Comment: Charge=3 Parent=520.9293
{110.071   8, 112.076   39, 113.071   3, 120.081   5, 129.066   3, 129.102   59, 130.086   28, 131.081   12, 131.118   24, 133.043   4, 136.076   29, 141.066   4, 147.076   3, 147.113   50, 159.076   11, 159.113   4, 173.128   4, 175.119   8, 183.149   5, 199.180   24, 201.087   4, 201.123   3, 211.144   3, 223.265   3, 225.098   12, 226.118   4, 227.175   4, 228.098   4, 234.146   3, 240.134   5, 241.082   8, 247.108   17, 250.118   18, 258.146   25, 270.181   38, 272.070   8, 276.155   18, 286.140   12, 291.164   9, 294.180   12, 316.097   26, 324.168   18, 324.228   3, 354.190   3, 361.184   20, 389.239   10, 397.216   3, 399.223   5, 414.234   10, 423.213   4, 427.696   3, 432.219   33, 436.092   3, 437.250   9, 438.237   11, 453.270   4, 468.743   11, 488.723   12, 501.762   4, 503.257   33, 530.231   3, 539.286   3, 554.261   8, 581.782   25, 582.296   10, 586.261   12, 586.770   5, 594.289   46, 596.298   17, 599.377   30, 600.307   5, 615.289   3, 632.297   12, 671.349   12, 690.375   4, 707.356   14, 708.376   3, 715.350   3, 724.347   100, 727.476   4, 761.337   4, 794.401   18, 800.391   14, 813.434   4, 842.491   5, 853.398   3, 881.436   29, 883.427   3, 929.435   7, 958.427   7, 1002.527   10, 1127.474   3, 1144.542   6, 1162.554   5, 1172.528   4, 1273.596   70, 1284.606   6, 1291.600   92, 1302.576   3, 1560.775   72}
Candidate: LK[+27.9949]EC[+57.0215]C[+57.0215]DKPLLEK
Match probability: 0.65
Could also be: [+27.9949]-LKEC[+57.0215]C[+57.0215]DKPLLEK (0.25)
Protein: Albumin (ALB, P02769) | Residues: 298-309 | Protein's organism: Bos taurus
Annotation (first sequence):
  129.102 y1-H2O
  130.086 y1-NH3
  133.043 C(cam) immonium
  147.113 y1
  258.146 y2-H2O
  270.181 b2
  276.155 y2
  324.228 PLL internal
  389.239 y3
  399.223 b3
  436.092 C[+57.0215]C[+57.0215]D internal
  453.270 PLLE internal
  501.762 y8++
  530.231 b8++
  581.782 y9++
  586.770 b9++
  599.377 y5
  715.350 y11-H2O++
  724.347 y11++
  727.476 y6
  842.491 y7
  1002.527 y8
  1144.542 y9-H2O
  1162.554 y9
  1172.528 b9
  1273.596 y10-H2O
  1291.600 y10
  1560.775 prec

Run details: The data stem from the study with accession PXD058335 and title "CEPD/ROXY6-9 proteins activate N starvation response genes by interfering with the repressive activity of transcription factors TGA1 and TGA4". The sample is from Arabidopsis thaliana. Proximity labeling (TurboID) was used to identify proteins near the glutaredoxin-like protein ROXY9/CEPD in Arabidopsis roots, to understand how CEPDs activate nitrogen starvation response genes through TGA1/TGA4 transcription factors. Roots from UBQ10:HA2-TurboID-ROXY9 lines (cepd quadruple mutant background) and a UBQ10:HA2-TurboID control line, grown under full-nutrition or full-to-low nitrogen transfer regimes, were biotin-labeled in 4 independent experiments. Conditions of this sample: strain: Col-0; material: root; treatment: biotin 150 µM, 1 h; extract: streptavidin pull-down of biotinylated proteins. The proteins underwent trypsin digestion. The peptides were measured on Q Exactive HF. Multiply charged fragments may be listed at their singly charged m/z, since the data were charge-deconvoluted.